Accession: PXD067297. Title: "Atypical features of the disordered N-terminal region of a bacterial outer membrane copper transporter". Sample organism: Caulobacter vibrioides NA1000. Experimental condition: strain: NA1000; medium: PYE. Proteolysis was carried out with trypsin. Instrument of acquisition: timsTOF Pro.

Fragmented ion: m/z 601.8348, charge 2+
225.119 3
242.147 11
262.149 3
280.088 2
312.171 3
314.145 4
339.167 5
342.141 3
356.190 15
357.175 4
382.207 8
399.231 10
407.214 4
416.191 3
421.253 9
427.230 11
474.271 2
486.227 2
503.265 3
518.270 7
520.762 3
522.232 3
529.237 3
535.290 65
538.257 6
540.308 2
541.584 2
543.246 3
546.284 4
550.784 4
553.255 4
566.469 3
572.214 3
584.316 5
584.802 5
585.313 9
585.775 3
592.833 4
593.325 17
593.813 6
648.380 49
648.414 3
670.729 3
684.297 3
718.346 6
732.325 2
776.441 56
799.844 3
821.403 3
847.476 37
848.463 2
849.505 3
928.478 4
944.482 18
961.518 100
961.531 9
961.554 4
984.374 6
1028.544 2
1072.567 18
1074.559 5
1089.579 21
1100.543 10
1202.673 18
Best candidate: LQNAQINFVR
Confidence: 0.99
Elemental formula: C53H87N17O15; Intensity explained: 72%; Bond coverage: 8 of 9; Protein match: Type I secretion outer membrane protein RsaFa (rsaFa, A0A0H3C731); Protein positions: 402-411; Precursor neutral mass: 1201.655 Da; Order taken from the database: F8-V9
Assigned peaks: 961.518 [y8]; 535.290 [y4]; 776.441 [y6]; 648.380 [y5]; 847.476 [y7]; 1089.579 [y9]; 944.482 [y8-NH3]; 1072.567 [y9-NH3]; 593.325 [parent-NH3++]; 356.190 [b3]; 427.230 [b4]; 242.147 [b2]; 399.231 [a4]; 421.253 [y3]; 518.270 [y4-NH3]; 538.257 [b5-NH3]; 339.167 [b3-NH3]; 314.145 [int QNA]; 592.833 [parent-H2O++]; 1028.544 [b9]; 474.271 [int INFV]